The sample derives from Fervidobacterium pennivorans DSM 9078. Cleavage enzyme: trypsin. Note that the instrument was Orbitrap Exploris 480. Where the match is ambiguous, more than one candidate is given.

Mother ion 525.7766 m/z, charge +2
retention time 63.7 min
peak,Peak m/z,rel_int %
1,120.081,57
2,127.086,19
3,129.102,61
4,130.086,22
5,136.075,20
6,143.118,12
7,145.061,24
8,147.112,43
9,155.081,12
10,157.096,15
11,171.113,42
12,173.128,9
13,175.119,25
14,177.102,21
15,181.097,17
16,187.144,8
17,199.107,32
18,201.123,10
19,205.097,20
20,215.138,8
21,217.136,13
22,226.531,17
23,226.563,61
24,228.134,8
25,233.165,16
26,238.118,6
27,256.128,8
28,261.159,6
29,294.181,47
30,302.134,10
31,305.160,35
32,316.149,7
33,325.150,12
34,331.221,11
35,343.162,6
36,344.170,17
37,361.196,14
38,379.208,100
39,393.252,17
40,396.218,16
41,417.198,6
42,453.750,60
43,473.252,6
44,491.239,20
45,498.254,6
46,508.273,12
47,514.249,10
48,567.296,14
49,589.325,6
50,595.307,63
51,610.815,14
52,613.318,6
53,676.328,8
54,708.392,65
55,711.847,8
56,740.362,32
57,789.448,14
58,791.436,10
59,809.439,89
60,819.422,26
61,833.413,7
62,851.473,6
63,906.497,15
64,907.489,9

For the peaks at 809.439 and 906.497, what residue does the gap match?
The gap comes to 97.058. The residue that fits is proline (P), residue mass 97.053.

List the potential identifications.
SGPTLSDVFK - 99%

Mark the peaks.
809.439 = y7, 708.392 = y6, 595.307 = y5, 129.102 = y1-H2O, 453.750 = y8++, 120.081 = imm(F), 294.181 = y2, 147.112 = y1, 145.061 = b2, 130.086 = y1-NH3, 393.252 = y3, 396.218 = y7-H2O++, 906.497 = y8, 325.150 = b4-H2O, 508.273 = y4, 791.436 = y7-H2O, 302.134 = internal SDV, 514.249 = internal PTLSD, 256.128 = internal GPT, 316.149 = internal LSD, 238.118 = internal GPT-H2O, 473.252 = y9-H2O++, 343.162 = b4, 613.318 = internal PTLSDV, 417.198 = internal TLSD

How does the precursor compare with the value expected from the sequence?
m/z (calc) = 525.7769; error = -0.6 ppm.

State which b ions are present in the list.
b2 and b4.